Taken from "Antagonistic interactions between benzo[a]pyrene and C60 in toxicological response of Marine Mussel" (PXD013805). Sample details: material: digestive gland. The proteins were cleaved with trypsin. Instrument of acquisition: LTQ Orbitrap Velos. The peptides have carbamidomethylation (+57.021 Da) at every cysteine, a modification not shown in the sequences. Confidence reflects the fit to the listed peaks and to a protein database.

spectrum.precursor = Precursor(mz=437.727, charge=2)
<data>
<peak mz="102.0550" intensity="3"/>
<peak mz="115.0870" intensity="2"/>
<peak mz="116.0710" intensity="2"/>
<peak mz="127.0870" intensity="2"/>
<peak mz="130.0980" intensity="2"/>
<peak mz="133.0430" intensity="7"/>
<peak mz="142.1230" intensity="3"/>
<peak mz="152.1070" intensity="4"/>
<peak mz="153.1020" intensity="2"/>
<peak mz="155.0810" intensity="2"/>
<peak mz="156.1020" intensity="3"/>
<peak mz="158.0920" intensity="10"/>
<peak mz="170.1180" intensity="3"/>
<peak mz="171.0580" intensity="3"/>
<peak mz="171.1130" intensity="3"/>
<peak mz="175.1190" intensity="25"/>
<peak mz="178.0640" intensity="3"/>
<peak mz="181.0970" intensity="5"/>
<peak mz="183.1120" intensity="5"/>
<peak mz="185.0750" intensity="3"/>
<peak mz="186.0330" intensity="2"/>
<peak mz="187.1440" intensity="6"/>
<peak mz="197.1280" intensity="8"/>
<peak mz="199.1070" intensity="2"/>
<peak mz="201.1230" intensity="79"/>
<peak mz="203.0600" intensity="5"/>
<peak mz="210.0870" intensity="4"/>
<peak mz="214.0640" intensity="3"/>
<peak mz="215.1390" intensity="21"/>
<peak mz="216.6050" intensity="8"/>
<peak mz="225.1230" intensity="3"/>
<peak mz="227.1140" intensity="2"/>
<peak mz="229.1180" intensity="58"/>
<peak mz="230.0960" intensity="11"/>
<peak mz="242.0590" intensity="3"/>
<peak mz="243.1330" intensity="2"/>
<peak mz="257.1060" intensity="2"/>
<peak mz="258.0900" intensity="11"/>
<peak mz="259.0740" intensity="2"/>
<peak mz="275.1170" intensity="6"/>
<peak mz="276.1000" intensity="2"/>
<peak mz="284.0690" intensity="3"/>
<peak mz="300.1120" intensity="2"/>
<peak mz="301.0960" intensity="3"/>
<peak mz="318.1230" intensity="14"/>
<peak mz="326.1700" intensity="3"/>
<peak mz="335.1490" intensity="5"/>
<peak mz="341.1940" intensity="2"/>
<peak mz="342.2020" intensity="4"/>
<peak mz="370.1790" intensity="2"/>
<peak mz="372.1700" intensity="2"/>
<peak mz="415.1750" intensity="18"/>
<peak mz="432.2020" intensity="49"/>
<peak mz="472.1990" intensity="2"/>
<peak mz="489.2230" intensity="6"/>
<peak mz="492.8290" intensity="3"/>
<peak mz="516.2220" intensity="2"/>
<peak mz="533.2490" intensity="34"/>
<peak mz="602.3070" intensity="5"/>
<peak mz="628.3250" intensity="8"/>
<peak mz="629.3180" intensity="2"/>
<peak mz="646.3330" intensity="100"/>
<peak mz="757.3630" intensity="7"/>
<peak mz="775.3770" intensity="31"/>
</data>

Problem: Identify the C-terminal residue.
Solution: Residue: arginine (R).

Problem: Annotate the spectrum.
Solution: 175.1190 = y1 +R, 335.1490 = y2 +C, 432.2020 = y3 +P, 533.2490 = y4 +T, 646.3330 = y5 +L, 775.3770 = y6 +E, 229.1180 = b2 +VE, 342.2020 = b3 +L, 158.0920 = y1-17, 318.1230 = y2-17, 415.1750 = y3-17, 516.2220 = y4-17, 628.3250 = y5-18, 757.3630 = y6-18, 201.1230 = a2, 171.1130 = int(TP-28), 181.0970 = int(TP-18), 187.1440 = int(LT-28), 197.1280 = int(LT-18), 199.1070 = int(TP), 215.1390 = int(LT), 225.1230 = int(EL-18), 230.0960 = int(PC-28), 243.1330 = int(EL), 258.0900 = int(PC), 102.0550 = imm(E), 133.0430 = imm(C(cam))

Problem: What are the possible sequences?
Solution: VELTPCR, 0.99